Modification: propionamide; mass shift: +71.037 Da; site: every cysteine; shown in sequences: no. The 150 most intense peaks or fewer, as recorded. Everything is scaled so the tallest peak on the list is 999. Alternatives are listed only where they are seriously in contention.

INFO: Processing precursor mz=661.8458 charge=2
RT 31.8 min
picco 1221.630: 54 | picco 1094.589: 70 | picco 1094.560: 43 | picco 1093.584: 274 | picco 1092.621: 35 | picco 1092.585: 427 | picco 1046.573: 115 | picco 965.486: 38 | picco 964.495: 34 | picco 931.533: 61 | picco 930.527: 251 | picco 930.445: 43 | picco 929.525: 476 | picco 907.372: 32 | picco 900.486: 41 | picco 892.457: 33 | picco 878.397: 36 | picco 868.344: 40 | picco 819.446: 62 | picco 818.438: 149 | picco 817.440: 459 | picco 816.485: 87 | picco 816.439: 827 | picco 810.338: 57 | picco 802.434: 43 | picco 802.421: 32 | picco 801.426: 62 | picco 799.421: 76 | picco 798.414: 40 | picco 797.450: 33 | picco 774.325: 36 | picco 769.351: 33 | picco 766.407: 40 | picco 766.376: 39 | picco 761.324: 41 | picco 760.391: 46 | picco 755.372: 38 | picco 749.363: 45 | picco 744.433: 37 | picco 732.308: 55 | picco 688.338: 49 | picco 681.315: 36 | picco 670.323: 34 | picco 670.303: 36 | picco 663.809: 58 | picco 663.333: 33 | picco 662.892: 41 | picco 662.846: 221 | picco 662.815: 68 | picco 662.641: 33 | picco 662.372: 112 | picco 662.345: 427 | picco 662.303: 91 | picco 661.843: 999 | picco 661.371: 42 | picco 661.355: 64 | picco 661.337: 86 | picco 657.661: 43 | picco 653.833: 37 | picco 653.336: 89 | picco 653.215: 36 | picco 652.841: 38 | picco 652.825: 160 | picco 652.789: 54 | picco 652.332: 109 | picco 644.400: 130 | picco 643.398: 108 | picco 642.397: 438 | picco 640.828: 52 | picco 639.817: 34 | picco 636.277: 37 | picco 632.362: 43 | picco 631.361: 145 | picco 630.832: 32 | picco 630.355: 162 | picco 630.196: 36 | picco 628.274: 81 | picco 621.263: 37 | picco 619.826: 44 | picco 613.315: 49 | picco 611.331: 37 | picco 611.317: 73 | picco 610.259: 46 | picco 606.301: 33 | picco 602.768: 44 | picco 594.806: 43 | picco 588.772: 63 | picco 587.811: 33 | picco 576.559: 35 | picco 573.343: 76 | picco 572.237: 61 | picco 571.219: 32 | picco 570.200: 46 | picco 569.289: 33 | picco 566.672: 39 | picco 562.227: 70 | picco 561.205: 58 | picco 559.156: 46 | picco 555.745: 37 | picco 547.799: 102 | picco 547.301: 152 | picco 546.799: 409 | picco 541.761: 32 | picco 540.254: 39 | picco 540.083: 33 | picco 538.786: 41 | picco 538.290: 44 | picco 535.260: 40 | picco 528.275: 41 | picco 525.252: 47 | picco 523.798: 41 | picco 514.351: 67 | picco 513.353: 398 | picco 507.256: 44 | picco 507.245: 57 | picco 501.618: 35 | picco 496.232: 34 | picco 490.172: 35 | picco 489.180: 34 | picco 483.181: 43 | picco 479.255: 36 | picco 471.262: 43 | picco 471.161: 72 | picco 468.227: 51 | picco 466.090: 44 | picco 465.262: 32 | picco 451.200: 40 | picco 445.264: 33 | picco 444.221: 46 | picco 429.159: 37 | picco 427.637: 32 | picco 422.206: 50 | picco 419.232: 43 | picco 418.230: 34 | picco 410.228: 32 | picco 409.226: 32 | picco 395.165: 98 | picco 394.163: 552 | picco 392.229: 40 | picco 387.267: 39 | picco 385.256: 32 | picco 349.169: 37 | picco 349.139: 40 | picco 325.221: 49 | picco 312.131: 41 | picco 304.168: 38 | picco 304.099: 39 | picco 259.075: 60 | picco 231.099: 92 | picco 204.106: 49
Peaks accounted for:
m/z 661.843: prec(2+)
m/z 816.439: y_6
m/z 394.163: b_3
m/z 929.525: y_7
m/z 817.440: y_6 M+1
m/z 642.397: y_5
m/z 662.345: prec(2+) M+1
m/z 1092.585: y_8
m/z 546.799: y_8(2+)
m/z 513.353: y_4
m/z 1093.584: y_8 M+1
m/z 930.527: y_7 M+1
m/z 547.301: y_8(2+) M+1
m/z 818.438: y_6 M+2
m/z 643.398: y_5 M+1
m/z 547.799: y_8(2+) M+2
m/z 395.165: b_3 M+1
m/z 231.099: b_2
m/z 799.421: y_6-17
m/z 611.317: y_9(2+)
m/z 1094.589: y_8 M+2
m/z 514.351: y_4 M+1
m/z 819.446: y_6 M+3
m/z 931.533: y_7 M+2
m/z 507.245: b_4
m/z 810.338: b_6
m/z 1221.630: y_9
m/z 538.290: y_8-17(2+)
m/z 451.200: internal YLC
m/z 304.099: internal CE
m/z 479.255: a_4
m/z 907.372: b_7
m/z 465.262: y_7(2+)
Assignment: TEYLCEPLRK
Confidence: near certain
Lower-ranked matches: none
Molecular formula: C58H95N15O18S
Precursor mass error: +5.3 ppm
Intensity explained: 56%
Bonds covered: 7 of 9
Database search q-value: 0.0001
Termini: one end was not made by the enzyme

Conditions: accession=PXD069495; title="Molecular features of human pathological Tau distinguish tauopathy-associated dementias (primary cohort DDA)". The sample was taken from Homo sapiens. Sample conditions: material: cerebral cortex; clinical group: Alzheimer disease; extract: sarkosyl-insoluble fraction. The digesting enzyme was trypsin. Data were collected on timsTOF Pro.